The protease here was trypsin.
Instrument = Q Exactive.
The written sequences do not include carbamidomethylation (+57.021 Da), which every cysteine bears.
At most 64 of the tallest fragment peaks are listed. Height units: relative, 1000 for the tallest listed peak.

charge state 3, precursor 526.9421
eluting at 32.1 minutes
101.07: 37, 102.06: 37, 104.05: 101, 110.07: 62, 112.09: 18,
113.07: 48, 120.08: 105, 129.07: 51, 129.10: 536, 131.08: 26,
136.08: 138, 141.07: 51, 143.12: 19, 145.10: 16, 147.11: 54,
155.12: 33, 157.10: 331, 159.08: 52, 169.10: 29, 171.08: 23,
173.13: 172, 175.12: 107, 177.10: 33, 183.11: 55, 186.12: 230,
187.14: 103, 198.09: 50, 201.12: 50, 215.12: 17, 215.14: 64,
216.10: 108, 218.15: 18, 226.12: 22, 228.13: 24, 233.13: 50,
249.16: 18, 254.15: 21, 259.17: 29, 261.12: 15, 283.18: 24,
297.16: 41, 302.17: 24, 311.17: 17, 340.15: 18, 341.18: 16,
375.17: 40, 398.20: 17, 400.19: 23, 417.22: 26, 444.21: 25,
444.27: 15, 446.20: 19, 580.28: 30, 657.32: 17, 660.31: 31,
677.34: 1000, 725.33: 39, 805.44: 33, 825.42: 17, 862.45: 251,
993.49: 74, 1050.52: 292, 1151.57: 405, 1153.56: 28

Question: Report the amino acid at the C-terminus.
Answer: Arginine, R.

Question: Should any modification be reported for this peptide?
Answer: No reportable modification.

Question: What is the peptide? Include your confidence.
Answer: VGASITGMGKPYNAGR
Confidence: 99%

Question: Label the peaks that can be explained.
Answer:
- internal-GA-CO, 101.07
- M immonium, 104.05
- R-NH3 immonium, 112.09
- internal-GA, 129.07
- a(2), 129.10
- internal-AS-CO, 131.08
- Y immonium, 136.08
- internal-AS-H2O, 141.07
- b(2), 157.10
- internal-AS, 159.08
- internal-SI-CO, 173.13
- y(1), 175.12
- internal-SI-H2O, 183.11
- internal-GK, 186.12
- internal-IT-CO, 187.14
- internal-GAS-H2O, 198.09
- internal-SI, 201.12
- y(2)-NH3, 215.12
- internal-IT, 215.14
- internal-GAS, 216.10
- b(3), 228.13
- internal-PY-CO, 233.13
- internal-PY, 261.12
- internal-GKP, 283.18
- b(4)-H2O, 297.16
- internal-SIT, 302.17
- internal-PYN, 375.17
- y(4)-NH3, 400.19
- y(4), 417.22
- y(5), 580.28
- y(6)-NH3, 660.31
- y(6), 677.34
- y(7), 805.44
- y(8), 862.45
- y(9), 993.49
- y(10), 1050.52
- y(11), 1151.57

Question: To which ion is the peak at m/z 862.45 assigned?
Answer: Ion y(8) is the peak at m/z 862.45: the last 8 residues (GKPYNAGR), charge 1+.

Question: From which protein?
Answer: OmpA-like domain-containing protein (HMPREF9195_00885, A0AA87NSX2, Treponema medium), residues 182 to 197.